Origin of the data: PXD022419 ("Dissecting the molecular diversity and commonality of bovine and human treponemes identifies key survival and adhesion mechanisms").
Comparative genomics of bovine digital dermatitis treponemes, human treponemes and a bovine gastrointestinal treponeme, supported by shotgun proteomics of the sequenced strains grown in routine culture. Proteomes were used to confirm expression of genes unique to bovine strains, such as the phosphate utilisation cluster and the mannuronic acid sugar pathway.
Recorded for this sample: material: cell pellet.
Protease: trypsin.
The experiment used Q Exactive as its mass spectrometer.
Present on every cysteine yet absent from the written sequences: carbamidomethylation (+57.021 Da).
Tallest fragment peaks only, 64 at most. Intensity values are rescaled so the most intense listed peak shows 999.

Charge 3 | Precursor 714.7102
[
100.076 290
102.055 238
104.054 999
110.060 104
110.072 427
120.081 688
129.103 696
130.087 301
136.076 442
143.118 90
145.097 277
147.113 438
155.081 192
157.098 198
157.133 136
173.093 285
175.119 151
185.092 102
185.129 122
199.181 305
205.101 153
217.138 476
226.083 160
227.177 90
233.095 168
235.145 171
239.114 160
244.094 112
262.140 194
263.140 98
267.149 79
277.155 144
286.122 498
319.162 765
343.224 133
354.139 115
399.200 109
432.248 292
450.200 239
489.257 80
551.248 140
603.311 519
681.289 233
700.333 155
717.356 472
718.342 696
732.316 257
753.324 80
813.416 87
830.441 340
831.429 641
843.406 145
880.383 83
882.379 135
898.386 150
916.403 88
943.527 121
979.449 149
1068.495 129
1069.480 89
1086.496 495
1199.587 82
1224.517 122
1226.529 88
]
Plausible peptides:
1) ENSGSKEPSVALIINGNLGDK	99%
Modifications: none | Elemental formula: C90H152N26O34 | Theoretical neutral mass: 2141.0964 Da | Precursor mass error: +5.8 ppm | Intensity explained: 36% | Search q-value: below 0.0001 | Source protein: ABC transporter substrate-binding protein PnrA-like domain-containing protein (HMPREF9195_01189, A0AA87NRV4) | Precursor neutral mass: 2141.109 Da | Order not fixed by the main ion series: E1-N2, S3-E7, P8-S9, V10-L12, G16-N17
Marked peaks:
y3	319.16
y1-H2O	129.10
y6	603.31
y7	717.36
y1	147.11
y8	830.44
y1-NH3	130.09
y4	432.25
b7	732.32
a1	102.06
y2	262.14
b2-H2O	226.08
y7-NH3	700.33
b9-H2O	898.39
b11-H2O	1068.50
y9	943.53
b2	244.09
int(INGN)	399.20
b11-NH3	1069.48
b9	916.40
y8-NH3	813.42
b12	1199.59
Looks chimeric with: ATMIYVTHDQVEAMTMGDK (3+), giving b2 173.09, y4 450.20, y5 551.25, y7 753.32, y8 882.38